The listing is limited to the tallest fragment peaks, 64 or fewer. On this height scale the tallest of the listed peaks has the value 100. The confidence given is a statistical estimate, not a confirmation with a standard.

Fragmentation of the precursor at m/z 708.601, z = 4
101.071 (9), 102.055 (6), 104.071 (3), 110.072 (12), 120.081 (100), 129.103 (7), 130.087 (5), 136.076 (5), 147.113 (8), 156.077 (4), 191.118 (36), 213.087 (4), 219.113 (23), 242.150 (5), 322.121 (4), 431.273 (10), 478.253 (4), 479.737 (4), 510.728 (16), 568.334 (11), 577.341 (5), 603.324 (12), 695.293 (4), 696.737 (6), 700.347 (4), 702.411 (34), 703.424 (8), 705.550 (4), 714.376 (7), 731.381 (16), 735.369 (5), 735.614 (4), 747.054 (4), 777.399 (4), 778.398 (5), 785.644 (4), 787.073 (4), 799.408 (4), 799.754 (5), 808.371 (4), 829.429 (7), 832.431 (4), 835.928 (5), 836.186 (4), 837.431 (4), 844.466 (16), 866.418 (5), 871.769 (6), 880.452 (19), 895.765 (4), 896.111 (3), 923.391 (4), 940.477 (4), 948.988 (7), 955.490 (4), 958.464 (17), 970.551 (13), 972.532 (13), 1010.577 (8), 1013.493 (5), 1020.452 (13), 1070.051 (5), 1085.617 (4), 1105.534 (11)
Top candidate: FACNGTVIEHPEYGEVIQLQGDQRK (confidence 99%)
Modified residues: none
Bond coverage: 14 of 24
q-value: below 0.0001
Precursor neutral mass: 2830.375 Da
Residues whose order the peaks leave open: F1-A2, G5-V7, P11-V16, G21-D22, Q23-R24
Marked peaks: 147.113 = y1, 431.273 = y3, 603.324 = y5, 731.381 = y6, 844.466 = y7, 972.532 = y8, 1085.617 = y9, 880.452 = y15^2, 948.988 = y16^2, 1013.493 = y17^2, 1070.051 = y18^2, 799.408 = y21^3, 837.431 = y22^3, 871.769 = y23^3, 219.113 = b2, 322.121 = b3, 895.765 = b24^3, 129.103 = y1-18, 130.087 = y1-17, 955.490 = y8-17, 478.253 = y8-17^2, 940.477 = y16-17^2, 191.118 = a2, 242.150 = int(IQ), 101.071 = imm. Q, 102.055 = imm. E, 110.072 = imm. H, 120.081 = imm. F, 136.076 = imm. Y

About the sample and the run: Organism of origin: Mus musculus. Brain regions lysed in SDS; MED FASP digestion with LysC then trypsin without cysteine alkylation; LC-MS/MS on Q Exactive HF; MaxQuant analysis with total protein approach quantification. Sample conditions: strain: C57BL/10J; extract: SDS lysate, MED FASP LysC and trypsin digest. Protease: trypsin. Tandem mass spectra were obtained on Q Exactive HF by means of HCD fragmentation.